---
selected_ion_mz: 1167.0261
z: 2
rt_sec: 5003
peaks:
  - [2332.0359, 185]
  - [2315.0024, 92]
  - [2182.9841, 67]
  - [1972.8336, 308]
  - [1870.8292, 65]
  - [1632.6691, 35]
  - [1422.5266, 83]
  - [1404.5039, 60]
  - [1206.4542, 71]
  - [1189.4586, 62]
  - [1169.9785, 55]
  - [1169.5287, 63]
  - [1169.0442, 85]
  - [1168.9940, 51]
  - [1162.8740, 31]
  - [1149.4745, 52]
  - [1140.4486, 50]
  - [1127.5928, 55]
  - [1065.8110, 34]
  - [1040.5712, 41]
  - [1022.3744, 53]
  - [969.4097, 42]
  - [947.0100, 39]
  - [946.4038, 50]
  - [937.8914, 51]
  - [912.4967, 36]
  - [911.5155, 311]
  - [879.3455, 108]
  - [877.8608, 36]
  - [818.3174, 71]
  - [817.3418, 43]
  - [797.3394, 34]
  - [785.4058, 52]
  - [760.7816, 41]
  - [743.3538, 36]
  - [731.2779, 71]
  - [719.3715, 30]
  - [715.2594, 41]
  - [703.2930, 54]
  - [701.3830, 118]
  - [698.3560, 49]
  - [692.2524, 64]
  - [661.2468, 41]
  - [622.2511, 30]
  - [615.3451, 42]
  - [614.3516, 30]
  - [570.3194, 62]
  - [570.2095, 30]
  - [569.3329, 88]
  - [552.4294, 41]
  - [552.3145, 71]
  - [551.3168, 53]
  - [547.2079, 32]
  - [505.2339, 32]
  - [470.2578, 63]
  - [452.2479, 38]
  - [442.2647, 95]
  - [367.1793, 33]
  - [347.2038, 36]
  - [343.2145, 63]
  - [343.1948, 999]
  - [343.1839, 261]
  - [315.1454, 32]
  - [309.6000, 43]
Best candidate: DSLDDGQSSDWSEPISATVPIN
How sure: 90%
Modifications: none
Chemical formula: C98H149N25O41
Calculated mass: 2332.0343 Da
Mass error: +1.4 ppm
Explained intensity: 50%
Bonds covered: 9 of 21
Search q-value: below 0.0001
Order not shown by the fragments: D1-Q7, S9-W11, P14-I15, A17-T18, P20-N22
Peak identities:
y3	343.1948
y4	442.2647
y6	614.3516
y7	701.3830
y9	911.5155
y10	1040.5712
y11	1127.5928
b7	731.2779
b8	818.3174
b11	1206.4542
b13	1422.5266
b15	1632.6691
b13-H2O	1404.5039
b19-H2O	1972.8336
b21-H2O	2182.9841
a7	703.2930
int PISAT	470.2578
int PISATV	569.3329

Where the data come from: Digestion protease: trypsin. For these measurements the instrument was timsTOF Pro.